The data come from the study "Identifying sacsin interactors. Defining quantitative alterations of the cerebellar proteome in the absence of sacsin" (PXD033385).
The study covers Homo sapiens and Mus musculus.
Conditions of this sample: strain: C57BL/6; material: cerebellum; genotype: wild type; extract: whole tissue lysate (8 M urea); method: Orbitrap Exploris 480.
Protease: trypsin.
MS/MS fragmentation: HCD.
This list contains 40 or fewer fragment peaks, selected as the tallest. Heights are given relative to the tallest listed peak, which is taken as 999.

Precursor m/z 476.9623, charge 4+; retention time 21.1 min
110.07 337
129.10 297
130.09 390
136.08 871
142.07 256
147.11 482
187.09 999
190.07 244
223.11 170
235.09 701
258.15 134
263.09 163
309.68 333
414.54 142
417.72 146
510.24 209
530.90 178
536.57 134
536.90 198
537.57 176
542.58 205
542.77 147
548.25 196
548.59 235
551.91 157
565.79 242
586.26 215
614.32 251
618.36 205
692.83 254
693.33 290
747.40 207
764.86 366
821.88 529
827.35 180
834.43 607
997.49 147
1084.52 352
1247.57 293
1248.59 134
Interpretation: MMNGSHYSYSESRVEK
Reliability: secure
Close rivals: none
Modified residues: none
Formula: C79H121N23O28S2
Calculated monoisotopic mass: 1903.8193 Da
Error: +0.4 ppm
Protein match: Parkinson disease protein 7 homolog (Park7, Q99LX0)
Residues: 133-148
Taxon: Mus musculus
Measured neutral mass: 1903.820 Da
Labelled peaks: 110.07 immonium H | 129.10 y_1-H2O | 130.09 y_1-NH3 | 136.08 immonium Y | 147.11 y_1 | 235.09 a_2 | 258.15 y_2-H2O | 263.09 b_2 | 309.68 y_5^2+ | 417.72 y_7^2+ | 510.24 y_13^3+ | 542.77 y_9^2+ | 548.25 y_14^3+ | 548.59 y_14^3+ iso1 | 618.36 y_5 | 692.83 y_11^2+ | 693.33 y_11^2+ iso1 | 747.40 y_6 | 764.86 y_13^2+ | 821.88 y_14^2+ | 834.43 y_7 | 997.49 y_8 | 1084.52 y_9 | 1247.57 y_10